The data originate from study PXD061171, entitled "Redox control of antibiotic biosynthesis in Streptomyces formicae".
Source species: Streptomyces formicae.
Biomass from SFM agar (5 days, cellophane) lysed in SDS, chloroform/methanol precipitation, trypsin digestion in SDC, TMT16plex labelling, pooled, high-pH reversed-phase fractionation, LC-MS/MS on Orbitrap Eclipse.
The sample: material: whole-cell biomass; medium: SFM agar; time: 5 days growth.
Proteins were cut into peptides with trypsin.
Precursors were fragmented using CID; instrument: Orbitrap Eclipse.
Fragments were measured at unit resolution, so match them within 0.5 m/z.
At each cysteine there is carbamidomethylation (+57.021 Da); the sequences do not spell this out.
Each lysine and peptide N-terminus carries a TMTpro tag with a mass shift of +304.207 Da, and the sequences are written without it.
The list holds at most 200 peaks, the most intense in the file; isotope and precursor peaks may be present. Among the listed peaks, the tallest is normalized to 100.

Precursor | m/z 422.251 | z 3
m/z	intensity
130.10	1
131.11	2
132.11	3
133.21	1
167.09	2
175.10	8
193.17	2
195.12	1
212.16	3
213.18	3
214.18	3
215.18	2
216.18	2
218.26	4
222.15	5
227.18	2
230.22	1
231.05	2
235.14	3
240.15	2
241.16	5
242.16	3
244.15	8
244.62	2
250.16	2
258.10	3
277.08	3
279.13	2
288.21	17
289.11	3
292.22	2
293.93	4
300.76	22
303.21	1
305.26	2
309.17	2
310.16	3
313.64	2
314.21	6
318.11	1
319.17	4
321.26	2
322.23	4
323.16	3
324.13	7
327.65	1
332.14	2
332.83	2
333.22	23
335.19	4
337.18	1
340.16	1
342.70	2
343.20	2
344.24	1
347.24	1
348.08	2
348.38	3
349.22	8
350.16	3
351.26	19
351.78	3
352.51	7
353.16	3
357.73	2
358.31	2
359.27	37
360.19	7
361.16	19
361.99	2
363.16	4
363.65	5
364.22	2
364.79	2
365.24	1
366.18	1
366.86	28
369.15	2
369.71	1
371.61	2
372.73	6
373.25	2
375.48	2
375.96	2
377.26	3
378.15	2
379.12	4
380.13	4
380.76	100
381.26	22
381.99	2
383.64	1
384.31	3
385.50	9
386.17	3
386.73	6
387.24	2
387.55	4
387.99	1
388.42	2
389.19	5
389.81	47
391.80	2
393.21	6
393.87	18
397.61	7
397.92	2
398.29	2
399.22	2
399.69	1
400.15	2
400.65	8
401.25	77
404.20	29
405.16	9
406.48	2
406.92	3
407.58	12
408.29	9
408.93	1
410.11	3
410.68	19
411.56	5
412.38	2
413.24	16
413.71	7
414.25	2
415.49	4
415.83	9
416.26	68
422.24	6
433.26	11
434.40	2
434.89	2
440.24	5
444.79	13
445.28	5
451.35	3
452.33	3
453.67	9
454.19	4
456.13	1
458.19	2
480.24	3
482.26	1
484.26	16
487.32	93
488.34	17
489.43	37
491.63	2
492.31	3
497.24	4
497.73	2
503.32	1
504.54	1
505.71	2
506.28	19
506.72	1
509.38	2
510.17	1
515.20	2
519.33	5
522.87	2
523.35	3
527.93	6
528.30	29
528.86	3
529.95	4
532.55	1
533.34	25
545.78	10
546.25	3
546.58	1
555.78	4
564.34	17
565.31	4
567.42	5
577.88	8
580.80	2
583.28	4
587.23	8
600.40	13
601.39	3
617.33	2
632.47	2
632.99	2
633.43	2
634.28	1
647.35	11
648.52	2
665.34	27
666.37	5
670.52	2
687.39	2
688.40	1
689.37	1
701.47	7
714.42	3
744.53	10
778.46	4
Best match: GAMTLQALR - 0.99
Modifications: only the fixed ones
Chemical formula: C48[13C]7H98N14[15N]2O15S
Monoisotopic mass: 1263.7294 Da
Protein: Aminopeptidase N (KY5_5634, A0A291QGC1)
Location: 398-406
Precursor neutral mass: 1263.731 Da
Fragment ions:
* 175.10 = y1
* 288.21 = y2
* 300.76 = y5(2+)
* 333.22 = b4(2+)
* 351.26 = y6(2+)
* 359.27 = y3
* 360.19 = y3 13C
* 380.76 = b5-18(2+)
* 389.81 = b5(2+)
* 416.26 = parent-18(3+)
* 433.26 = b2
* 434.40 = b2 13C
* 444.79 = b6-18(2+)
* 487.32 = y4
* 488.34 = y4 13C
* 489.43 = b7(2+)
* 545.78 = b8(2+)
* 564.34 = b3
* 565.31 = b3 13C
* 600.40 = y5
* 601.39 = y5 13C
* 647.35 = b4-18
* 648.52 = b4-18 13C
* 665.34 = b4
* 666.37 = b4 13C
* 701.47 = y6
* 778.46 = b5